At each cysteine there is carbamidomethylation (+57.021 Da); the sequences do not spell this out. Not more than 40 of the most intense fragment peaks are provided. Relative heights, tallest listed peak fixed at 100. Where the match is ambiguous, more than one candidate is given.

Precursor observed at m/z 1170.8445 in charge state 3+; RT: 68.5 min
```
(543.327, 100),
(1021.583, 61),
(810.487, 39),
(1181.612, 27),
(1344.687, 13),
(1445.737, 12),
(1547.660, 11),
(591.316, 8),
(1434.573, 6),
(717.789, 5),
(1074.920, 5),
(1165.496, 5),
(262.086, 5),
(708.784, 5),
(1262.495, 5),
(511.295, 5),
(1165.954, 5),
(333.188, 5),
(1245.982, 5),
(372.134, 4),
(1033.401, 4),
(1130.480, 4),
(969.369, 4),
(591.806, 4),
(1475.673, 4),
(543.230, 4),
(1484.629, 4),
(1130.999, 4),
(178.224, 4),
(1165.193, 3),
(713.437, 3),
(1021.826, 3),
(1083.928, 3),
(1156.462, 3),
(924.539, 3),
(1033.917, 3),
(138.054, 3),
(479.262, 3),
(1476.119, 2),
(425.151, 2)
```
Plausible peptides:
1. TCQGN[Deamidated]GRWDGETAICDDGATYCPNPGIPLGTR	40%
2. other	60%
Precursor neutral mass: 3509.512 Da
Annotation: 543.327 y5; 1021.583 y10; 810.487 y8; 1181.612 y11; 1344.687 y12; 1445.737 y13; 1547.660 b14; 591.316 y11²⁺; 1434.573 b13; 717.789 b13²⁺; 1074.920 b20-H2O²⁺; 262.086 b2; 708.784 b13-H2O²⁺; 1262.495 b11; 511.295 y10²⁺; 333.188 y3; 372.134 b3-H2O; 1033.401 b19²⁺; 969.369 b17²⁺; 1484.629 b27²⁺; 713.437 y7; 1083.928 b20²⁺; 1156.462 b21-H2O²⁺; 924.539 y9; 479.262 int PNPGI; 425.151 int TYC

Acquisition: Digestion: trypsin. Spectra were recorded on Orbitrap Fusion Lumos using HCD fragmentation.